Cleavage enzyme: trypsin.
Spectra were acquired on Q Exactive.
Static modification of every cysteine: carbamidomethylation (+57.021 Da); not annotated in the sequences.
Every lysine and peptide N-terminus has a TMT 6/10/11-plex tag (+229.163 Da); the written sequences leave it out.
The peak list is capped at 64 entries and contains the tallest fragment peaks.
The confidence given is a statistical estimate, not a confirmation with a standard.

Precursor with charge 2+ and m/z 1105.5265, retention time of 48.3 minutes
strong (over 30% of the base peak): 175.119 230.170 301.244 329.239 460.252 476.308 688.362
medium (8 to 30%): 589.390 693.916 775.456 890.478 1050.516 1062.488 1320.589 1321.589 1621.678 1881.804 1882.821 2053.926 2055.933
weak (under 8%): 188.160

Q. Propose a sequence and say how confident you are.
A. VFIGEDCVGGGSDVEGLDR (99%)

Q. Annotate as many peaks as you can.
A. 175.12 y1, 230.17 whole tag, 301.24 a1, 329.24 b1, 460.25 y4, 476.31 b2, 589.39 b3, 688.36 y6, 775.46 b5, 890.48 b6, 1050.52 b7, 1320.59 y13, 1321.59 y13 iso1, 1621.68 y16

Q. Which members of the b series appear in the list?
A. b1, b2, b3, b5, b6 and b7.

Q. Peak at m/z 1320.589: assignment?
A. The ion observed at m/z 1320.589 is y13. It represents the last 13 residues (CVGGGSDVEGLDR), charge 1+.

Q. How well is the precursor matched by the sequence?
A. By calculation the m/z is 1105.5335, which means an error of -6.3 ppm.

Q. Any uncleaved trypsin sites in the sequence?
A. The peptide contains none.